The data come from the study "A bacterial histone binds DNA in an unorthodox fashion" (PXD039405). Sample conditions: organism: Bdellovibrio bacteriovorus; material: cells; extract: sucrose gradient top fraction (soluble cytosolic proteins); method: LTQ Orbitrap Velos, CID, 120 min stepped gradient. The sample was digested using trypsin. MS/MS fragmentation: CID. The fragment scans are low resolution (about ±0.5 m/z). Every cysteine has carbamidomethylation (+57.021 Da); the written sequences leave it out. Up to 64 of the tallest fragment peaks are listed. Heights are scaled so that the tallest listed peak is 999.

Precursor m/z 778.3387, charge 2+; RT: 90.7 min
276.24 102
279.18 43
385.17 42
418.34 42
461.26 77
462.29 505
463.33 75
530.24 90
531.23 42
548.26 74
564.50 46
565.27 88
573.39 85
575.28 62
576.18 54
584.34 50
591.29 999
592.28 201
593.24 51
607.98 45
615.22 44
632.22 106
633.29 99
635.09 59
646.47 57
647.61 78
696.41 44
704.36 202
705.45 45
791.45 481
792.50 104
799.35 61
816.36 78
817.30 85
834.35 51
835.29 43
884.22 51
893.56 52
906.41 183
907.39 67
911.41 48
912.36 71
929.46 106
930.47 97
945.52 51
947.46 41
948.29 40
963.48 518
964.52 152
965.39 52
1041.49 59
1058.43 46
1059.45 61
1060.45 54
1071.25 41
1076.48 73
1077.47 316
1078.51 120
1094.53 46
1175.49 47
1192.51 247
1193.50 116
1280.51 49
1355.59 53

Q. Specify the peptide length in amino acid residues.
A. The peptide is 13 residues long.

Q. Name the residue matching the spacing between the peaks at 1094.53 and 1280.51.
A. The residue matching the gap of 185.98 is tryptophan (W), residue mass 186.08.

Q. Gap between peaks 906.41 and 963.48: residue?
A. The gap equals 57.07 and corresponds to glycine (G), which has a residue mass of 57.02.

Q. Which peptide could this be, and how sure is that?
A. EAYDNGDSIEWTR, very high, 99%

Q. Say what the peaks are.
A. y4 at 591.29, y8 at 963.48, y3 at 462.29, y6 at 791.45, y9 at 1077.47, y10 at 1192.51, y5 at 704.36, y4 isotope at 592.28, y7 at 906.41, y8 isotope at 964.52, y9 isotope at 1078.51, y10 isotope at 1193.50, b6-18 at 632.22, y6 isotope at 792.50, y2 at 276.24, y9-18^2+ at 530.24, a5 at 565.27, b4-18 at 461.26, y3 isotope at 463.33, b10-18 at 1076.48, y7 isotope at 907.39, b5-18 at 575.28, y9-18 at 1059.45, y11 at 1355.59, b9 at 965.39, b5 at 593.24, y8-18 at 945.52, b8-18 at 834.35, b11 at 1280.51, y10-17 at 1175.49, b10 at 1094.53, y5 isotope at 705.45, b9-18 at 947.46

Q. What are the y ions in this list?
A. y2, y3, y4, y5, y6, y7, y8, y9, y10 and y11.

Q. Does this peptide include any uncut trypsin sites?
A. The peptide contains none.

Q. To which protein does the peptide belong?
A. Cytochrome C (B9G79_10840, A0A1Z3N993, Bdellovibrio bacteriovorus), residues 103 to 115.